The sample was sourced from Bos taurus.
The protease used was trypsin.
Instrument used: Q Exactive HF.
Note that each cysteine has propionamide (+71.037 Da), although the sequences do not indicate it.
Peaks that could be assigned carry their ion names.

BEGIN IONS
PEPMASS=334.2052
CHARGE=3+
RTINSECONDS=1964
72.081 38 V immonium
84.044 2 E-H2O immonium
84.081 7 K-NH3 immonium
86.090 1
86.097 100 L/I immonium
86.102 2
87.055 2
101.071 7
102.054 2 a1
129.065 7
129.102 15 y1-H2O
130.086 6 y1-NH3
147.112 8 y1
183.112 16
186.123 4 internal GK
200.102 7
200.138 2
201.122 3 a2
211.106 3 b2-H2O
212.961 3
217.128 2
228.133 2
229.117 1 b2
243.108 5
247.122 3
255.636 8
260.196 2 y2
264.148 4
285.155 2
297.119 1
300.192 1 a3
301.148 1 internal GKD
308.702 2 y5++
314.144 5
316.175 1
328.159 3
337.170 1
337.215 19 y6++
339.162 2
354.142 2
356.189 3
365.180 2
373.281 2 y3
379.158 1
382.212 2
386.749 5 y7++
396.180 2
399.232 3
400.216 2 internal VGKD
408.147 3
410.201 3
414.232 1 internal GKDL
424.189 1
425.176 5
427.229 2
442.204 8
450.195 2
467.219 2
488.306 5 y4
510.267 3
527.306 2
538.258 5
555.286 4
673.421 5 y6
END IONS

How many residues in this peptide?
Its length is 9 residues.

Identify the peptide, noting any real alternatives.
{"EVVGKDLLK": 0.99}

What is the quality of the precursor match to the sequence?
-2.7 ppm, based on a calculated m/z of 334.2061.

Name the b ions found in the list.
b2.

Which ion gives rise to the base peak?
m/z 86.097 is identified as L/I immonium, representing the immonium ion of leucine or isoleucine.

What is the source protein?
Biliverdin reductase A (BLVRA, A0AAA9T1Q1), residues 163 to 171.